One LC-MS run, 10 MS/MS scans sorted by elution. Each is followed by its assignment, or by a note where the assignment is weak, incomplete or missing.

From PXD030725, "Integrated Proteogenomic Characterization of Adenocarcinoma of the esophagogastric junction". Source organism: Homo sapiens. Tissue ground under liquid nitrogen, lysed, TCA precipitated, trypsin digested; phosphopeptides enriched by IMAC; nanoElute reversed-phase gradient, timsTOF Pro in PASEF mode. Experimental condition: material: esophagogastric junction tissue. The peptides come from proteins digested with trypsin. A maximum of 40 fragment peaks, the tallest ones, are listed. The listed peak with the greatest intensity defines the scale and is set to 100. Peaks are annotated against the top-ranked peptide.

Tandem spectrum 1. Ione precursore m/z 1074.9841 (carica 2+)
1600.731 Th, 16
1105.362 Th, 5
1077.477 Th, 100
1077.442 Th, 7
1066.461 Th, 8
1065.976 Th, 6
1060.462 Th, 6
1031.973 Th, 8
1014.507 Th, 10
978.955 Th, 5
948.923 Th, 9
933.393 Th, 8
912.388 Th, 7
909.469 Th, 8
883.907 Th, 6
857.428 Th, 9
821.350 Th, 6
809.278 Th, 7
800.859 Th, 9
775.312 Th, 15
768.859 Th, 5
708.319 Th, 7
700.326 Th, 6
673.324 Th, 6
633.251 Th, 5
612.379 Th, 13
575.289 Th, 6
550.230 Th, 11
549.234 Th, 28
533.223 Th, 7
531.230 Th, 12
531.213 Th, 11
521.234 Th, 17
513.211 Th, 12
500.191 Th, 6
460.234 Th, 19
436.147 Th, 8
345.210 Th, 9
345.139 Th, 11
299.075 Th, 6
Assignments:
345.210: y(3) +PTK
460.234: y(4) +D
1014.507: y(9)
1600.731: y(15)
800.859: y(15)^2
857.428: y(16)^2 +L
436.147: b(4)
549.234: b(5) +L
775.312: b(7) +PE
933.393: b(9) +GT
909.469: y(8)-H2O
978.955: y(18)-H2O^2
531.230: b(5)-H2O
521.234: a(5)
1065.976: precursor-H2O^2
1066.461: precursor-NH3^2
Call: SSC(+57.02)TLPEGTN(+0.98)SSPQEIDPTK [medium]
Measured neutral mass: 2147.954 Da

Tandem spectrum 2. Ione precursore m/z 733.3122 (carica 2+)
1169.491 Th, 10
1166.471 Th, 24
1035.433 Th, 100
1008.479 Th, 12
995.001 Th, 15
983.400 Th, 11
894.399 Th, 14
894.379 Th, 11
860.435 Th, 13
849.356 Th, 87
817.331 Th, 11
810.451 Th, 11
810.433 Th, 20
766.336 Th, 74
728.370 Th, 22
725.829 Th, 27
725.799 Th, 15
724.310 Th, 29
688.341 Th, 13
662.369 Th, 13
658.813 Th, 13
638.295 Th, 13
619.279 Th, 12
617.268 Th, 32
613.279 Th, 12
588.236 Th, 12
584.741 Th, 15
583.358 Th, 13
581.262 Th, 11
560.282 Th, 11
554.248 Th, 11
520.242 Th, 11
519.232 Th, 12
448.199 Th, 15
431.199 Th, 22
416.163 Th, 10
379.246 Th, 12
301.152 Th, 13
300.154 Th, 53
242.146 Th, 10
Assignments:
448.199: y(4)
519.232: y(5) +A
849.356: y(8) +N(+0.98)NT
1035.433: y(9) +W
1166.471: y(10) +M
300.154: b(3) +LGE
431.199: b(4) +M
617.268: b(5) +W
724.310: precursor-H2O^2
Call: LGEMWN(+0.98)NTAADDK [low]; or LGEMWNN(+0.98)TAADDK [very low]
The site of the modification is ambiguous.
Measured neutral mass: 1464.610 Da

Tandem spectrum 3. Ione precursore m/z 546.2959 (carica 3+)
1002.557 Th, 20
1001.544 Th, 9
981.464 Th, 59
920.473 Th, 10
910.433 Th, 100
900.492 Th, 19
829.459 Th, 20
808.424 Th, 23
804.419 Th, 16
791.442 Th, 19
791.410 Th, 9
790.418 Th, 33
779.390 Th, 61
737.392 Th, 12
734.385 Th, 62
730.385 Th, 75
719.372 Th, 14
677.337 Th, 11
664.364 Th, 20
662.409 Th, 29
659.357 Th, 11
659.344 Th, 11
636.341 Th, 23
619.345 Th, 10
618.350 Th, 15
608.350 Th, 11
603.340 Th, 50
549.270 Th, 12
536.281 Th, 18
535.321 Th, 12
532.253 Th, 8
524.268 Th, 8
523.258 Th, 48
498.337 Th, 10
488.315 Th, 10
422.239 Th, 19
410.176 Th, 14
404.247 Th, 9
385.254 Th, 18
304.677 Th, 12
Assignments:
659.357: y(5)
730.385: y(6) +A
829.459: y(7) +V
900.492: y(8) +A
1001.544: y(9) +T
410.176: b(4)
523.258: b(5) +L
636.341: b(6) +I
737.392: b(7) +T
808.424: b(8) +A
719.372: b(7)-H2O
790.418: b(8)-H2O
791.410: b(8)-NH3
608.350: a(6)
Call: SGQHLITAVADHLFK [high]
Species: Homo sapiens; Measured neutral mass: 1635.866 Da

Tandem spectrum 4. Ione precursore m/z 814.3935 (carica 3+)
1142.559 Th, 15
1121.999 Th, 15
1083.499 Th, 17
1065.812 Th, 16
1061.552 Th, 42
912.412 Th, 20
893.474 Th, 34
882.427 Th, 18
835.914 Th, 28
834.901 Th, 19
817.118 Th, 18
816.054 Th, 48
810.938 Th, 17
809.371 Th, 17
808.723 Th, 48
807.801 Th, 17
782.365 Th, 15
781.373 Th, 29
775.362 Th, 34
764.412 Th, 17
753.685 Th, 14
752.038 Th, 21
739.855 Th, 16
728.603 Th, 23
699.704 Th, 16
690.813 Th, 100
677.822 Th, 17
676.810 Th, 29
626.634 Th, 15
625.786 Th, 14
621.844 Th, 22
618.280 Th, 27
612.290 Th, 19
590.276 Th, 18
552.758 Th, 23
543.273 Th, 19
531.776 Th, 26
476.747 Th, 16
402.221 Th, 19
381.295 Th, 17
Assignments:
893.474: y(7)
1061.552: y(9) +PA
543.273: b(6)
809.371: b(8) +HE
552.758: b(11)^2 +GHT
690.813: b(13)^2 +FE
1083.499: b(20)^2
781.373: a(8)
808.723: precursor-NH3^3
Call: VSGQ(+0.98)GLHEGHTFEPAEFIIDTR [medium]
Measured neutral mass: 2440.159 Da

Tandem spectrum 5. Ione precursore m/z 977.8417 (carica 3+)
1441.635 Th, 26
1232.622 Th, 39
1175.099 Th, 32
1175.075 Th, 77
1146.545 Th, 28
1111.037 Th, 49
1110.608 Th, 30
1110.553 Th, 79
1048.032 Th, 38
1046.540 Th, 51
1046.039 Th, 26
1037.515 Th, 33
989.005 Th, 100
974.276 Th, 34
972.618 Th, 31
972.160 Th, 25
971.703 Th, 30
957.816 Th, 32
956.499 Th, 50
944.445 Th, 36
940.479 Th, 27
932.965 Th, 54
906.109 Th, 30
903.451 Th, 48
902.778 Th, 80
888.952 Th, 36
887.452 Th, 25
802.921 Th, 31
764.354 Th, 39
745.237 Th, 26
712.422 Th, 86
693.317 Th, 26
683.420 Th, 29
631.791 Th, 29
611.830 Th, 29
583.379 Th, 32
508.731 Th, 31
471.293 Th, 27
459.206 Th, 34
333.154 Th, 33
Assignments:
1046.039: y(20)^2
1110.553: y(21)^2 +E
1175.075: y(22)^2 +E
583.379: b(5)
712.422: b(6) +E
956.499: b(8) +ED
471.293: y(4)-NH3
1037.515: y(20)-NH3^2
972.160: precursor-NH3^3
1046.540: y(20)^2 13C
Call: IIDKLEEDISSSMTNSTAASRPPVTLR [low]
Measured neutral mass: 2930.503 Da

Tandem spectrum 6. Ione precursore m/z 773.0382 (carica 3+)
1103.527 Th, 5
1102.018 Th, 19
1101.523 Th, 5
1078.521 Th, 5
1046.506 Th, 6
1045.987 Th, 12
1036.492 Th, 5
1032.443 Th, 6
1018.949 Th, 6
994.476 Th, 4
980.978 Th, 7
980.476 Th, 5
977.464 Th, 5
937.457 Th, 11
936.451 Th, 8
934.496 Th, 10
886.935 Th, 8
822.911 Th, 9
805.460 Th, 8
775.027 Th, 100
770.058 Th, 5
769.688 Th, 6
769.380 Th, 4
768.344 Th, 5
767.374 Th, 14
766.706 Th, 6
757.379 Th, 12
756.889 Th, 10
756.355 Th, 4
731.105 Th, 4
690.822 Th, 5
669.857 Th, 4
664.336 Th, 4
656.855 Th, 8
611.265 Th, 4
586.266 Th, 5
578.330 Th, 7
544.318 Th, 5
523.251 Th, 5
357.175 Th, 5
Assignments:
578.330: y(5)
805.460: y(7) +NI
934.496: y(8) +E
656.855: y(11)^2 +HQL
822.911: y(13)^2 +NW(+31.99)
886.935: y(14)^2 +Q
937.457: y(15)^2 +T
980.978: y(16)^2 +S
357.175: b(3) +INE
756.889: y(12)-H2O^2
757.379: y(12)-NH3^2
1036.492: y(17)-H2O^2
767.374: precursor-NH3^3
Call: INESTQNW(+31.99)HQLENIGNFIK [low]
Measured neutral mass: 2316.093 Da

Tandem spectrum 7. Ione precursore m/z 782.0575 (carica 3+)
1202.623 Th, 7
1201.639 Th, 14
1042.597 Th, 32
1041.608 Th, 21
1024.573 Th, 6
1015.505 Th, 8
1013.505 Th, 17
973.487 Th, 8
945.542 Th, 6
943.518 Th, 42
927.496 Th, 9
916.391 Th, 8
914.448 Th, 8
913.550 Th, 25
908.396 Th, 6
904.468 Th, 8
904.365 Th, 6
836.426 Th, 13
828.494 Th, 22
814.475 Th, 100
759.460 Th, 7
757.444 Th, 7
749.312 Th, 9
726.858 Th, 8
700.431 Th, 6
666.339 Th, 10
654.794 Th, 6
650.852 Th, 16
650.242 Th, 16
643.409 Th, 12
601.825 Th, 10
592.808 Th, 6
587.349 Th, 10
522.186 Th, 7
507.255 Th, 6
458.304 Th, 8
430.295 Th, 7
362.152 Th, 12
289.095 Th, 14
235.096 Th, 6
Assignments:
430.295: y(4)
643.409: y(6) +NV
828.494: y(8) +GQ
943.518: y(9) +D
1042.597: y(10) +V
666.339: y(12)^2 +C(+57.02)E
973.487: y(17)^2
914.448: b(8)
1013.505: b(9) +V
507.255: b(9)^2
908.396: b(16)^2
1024.573: y(10)-H2O
Call: N(+0.98)GLLTNHYVC(+57.02)EVDGQNVIGLK [medium]
Measured neutral mass: 2343.151 Da

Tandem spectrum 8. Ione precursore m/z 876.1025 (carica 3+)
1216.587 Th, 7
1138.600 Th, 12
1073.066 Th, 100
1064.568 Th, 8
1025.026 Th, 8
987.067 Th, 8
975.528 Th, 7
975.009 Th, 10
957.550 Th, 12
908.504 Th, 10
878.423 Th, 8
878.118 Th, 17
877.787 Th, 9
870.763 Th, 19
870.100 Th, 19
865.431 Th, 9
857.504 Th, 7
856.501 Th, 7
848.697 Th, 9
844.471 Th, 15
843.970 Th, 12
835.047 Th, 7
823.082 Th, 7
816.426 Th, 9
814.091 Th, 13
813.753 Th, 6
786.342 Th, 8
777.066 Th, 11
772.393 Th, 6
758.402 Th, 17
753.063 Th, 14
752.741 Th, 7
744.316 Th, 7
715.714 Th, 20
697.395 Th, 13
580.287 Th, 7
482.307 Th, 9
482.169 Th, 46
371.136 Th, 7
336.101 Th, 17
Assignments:
482.307: y(4)
856.501: y(8)
957.550: y(9) +T
697.395: y(13)^2
843.970: y(16)^2 +GVH
1073.066: y(20)^2
758.402: y(21)^3 +Q
482.169: b(4)
336.101: b(3)-H2O
870.100: precursor-H2O^3
844.471: y(16)^2 13C
857.504: y(8) 13C
Call: CSYQPTMEGVHTVHVTFAGVPIPR [fairly high]
Species: Homo sapiens; Measured neutral mass: 2625.286 Da

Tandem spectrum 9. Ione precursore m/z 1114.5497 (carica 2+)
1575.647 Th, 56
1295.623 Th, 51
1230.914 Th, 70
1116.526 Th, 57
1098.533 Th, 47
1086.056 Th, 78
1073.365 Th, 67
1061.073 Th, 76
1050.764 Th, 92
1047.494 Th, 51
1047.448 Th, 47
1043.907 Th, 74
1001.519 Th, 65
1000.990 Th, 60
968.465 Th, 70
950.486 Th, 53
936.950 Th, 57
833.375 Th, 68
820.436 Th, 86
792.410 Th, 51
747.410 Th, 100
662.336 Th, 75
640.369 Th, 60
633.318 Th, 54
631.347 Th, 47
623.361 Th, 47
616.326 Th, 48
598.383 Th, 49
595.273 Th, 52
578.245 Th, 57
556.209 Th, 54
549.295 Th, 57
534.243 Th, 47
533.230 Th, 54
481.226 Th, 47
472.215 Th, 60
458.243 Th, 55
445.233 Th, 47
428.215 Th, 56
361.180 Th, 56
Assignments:
533.230: y(5)
1295.623: y(11)
1047.494: b(11)
Call: SLGVGYAAVDNPIFYKPNTAM [low]; or IFTYRDQNTGWIGELGAMR [very low]
The evidence is split between these peptides.
Measured neutral mass: 2227.085 Da

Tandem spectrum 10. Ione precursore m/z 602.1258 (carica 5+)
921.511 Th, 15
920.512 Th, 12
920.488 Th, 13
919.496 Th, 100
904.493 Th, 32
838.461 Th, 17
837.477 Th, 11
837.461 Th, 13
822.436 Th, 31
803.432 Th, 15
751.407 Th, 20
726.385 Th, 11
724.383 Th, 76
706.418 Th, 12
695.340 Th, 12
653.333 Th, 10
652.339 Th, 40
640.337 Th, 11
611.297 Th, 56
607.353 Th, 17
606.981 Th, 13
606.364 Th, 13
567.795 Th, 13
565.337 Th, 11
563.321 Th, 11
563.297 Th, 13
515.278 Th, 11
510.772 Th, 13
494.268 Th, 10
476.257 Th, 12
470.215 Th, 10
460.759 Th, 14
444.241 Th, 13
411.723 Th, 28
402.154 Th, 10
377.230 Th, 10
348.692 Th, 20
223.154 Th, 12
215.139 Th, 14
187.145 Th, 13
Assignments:
444.241: y(4)
515.278: y(5) +A
652.339: y(6) +H
751.407: y(7) +V
822.436: y(8) +A
411.723: y(8)^2
919.496: y(9) +P
510.772: y(10)^2 +T
611.297: b(5)
724.383: b(6) +L
837.461: b(7) +L
920.512: b(17)^2
920.488: y(18)-NH3^2
187.145: TL-CO internal
215.139: TL internal
476.257: PAVHA internal
Call: LLSHC(+57.02)LLVTLAAHLPAEFTPAVHASLD(-18.01)K [very low]; or LLSHC(+57.02)LLVTLAAHLPAEFTPAVHAS(-18.01)LDK [very low]
The site of the modification is ambiguous.
Measured neutral mass: 3005.593 Da